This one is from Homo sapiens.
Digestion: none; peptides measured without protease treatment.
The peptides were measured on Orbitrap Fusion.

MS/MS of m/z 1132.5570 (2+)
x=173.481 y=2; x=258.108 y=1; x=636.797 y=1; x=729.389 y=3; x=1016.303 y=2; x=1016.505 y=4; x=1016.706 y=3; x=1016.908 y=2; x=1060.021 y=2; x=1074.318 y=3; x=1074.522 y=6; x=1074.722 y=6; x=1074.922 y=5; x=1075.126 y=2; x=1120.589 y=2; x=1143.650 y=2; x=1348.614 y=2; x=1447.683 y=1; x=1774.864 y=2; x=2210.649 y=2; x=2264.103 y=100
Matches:
- RISDSAVTM(ox)DGQAVEVVTLEQ | 60%
- other | 40%
Observed mass: 2263.099 Da
Explained peaks: 729.389 b7, 1348.614 b13, 1447.683 b14, 1774.864 b17, 258.108 y2-H2O, 2264.103 p